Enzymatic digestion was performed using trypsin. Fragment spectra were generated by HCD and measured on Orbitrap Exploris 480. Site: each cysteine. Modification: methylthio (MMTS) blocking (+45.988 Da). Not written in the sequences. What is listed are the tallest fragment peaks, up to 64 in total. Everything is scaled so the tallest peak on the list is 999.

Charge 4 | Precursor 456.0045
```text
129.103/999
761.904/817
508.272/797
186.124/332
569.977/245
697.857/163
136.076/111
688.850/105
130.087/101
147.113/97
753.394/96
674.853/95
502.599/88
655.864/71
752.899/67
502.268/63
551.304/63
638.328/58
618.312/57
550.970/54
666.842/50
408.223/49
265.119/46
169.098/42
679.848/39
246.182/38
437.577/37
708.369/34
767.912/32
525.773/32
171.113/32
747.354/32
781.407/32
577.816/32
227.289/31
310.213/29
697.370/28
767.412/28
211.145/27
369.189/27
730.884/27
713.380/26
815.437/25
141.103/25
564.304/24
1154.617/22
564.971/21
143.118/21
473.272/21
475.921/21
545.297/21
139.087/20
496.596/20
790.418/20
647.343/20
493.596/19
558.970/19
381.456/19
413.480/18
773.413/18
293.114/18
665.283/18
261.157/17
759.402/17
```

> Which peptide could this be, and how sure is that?
IGKPDRPLEGERPAGTK (prob. 99%)

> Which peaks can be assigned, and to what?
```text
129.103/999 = y1-18
761.904/817 = y14^2
508.272/797 = y14^3
186.124/332 = GK internal
569.977/245 = y16^3
697.857/163 = unassigned
136.076/111 = unassigned
688.850/105 = unassigned
130.087/101 = y1-17
147.113/97 = y1
753.394/96 = y14-17^2
674.853/95 = unassigned
502.599/88 = unassigned
655.864/71 = y12^2
752.899/67 = y14-18^2
502.268/63 = unassigned
551.304/63 = y15^3 isotope
638.328/58 = unassigned
618.312/57 = unassigned
550.970/54 = y15^3
666.842/50 = unassigned
408.223/49 = y8^2
265.119/46 = unassigned
169.098/42 = PA internal
679.848/39 = unassigned
246.182/38 = unassigned
437.577/37 = y12^3
708.369/34 = PDRPLE internal
767.912/32 = unassigned
525.773/32 = unassigned
171.113/32 = b2
747.354/32 = unassigned
781.407/32 = unassigned
577.816/32 = y11^2
227.289/31 = unassigned
310.213/29 = unassigned
697.370/28 = unassigned
767.412/28 = unassigned
211.145/27 = PL internal
369.189/27 = PDR internal
730.884/27 = unassigned
713.380/26 = y13^2
815.437/25 = y8
141.103/25 = b3-18^2
564.304/24 = unassigned
1154.617/22 = y11
564.971/21 = unassigned
143.118/21 = a2
473.272/21 = y5
475.921/21 = y13^3
545.297/21 = unassigned
139.087/20 = unassigned
496.596/20 = unassigned
790.418/20 = unassigned
647.343/20 = unassigned
493.596/19 = unassigned
558.970/19 = b16^3
381.456/19 = y14^4
413.480/18 = y15^4
773.413/18 = unassigned
293.114/18 = unassigned
665.283/18 = unassigned
261.157/17 = unassigned
759.402/17 = unassigned
```